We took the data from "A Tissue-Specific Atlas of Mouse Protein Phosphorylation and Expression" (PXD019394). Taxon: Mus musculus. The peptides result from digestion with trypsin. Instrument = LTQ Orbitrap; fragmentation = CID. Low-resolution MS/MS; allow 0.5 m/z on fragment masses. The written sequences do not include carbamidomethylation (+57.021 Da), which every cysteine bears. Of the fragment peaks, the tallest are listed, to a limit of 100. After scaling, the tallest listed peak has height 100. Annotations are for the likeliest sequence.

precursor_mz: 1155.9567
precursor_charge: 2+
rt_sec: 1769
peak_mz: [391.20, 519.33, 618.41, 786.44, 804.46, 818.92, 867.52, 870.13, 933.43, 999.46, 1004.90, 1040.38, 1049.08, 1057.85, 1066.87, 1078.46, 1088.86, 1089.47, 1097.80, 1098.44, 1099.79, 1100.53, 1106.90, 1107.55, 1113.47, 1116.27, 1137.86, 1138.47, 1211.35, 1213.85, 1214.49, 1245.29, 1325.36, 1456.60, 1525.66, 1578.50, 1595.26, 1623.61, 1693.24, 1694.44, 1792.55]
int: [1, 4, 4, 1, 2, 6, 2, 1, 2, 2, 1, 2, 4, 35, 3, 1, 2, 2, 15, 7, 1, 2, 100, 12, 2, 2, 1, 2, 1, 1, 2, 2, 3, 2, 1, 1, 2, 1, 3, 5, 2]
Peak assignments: y3 at 391.20; y4 at 519.33; y5 at 618.41; y7 at 804.46; y14-H2O^2 at 867.52; b9-H3PO4 at 999.46; y18-H3PO4^2 at 1057.85; prec-H3PO4^2 at 1106.90; b10-H3PO4 at 1113.47; y10 at 1214.49; y13-H3PO4 at 1525.66; b15-H3PO4 at 1694.44; b15 at 1792.55
Sequences that fit: {"VSEEDQS[Phospho]LENS[Phospho]EADVKESR": 0.80, "VS[Phospho]EEDQSLENS[Phospho]EADVKESR": 0.15}
Measured neutral mass: 2309.899 Da